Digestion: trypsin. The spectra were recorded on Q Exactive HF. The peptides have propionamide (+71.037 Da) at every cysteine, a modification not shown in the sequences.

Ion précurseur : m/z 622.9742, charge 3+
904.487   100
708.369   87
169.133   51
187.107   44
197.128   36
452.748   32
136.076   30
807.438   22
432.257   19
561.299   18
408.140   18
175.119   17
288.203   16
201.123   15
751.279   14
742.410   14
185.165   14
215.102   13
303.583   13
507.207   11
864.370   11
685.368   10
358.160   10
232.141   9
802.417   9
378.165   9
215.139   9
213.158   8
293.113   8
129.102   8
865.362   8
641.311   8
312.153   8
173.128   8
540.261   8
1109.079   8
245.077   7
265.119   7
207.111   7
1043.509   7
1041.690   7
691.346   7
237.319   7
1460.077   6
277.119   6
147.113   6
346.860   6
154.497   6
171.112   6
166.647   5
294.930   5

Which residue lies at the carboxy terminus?
It is arginine (R).

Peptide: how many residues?
Length: 16 residues.

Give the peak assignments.
y1 +R 175.119; y2 +G 232.141; y4 +TV 432.257; y5 +E 561.299; y6 +F 708.369; y7 +V 807.438; y8 +P 904.487; y8^2+ 452.748; b2 +DV 215.102; b3 +Y 378.165; b4 +E 507.207; b6 +DE 751.279; b7 +L 864.370; y6-NH3 691.346; a2 187.107; internal VP-CO 169.133; internal TV-CO 173.128; internal LV-CO 185.165; internal VP 197.128; internal TV 201.123; internal LV 213.158; internal ED 245.077; internal YE-CO 265.119; internal FE 277.119; internal YE 293.113; internal DEL 358.160; internal YED 408.140; immonium Y 136.076

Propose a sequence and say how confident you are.
DVYEDELVPVFETVGR (near certain)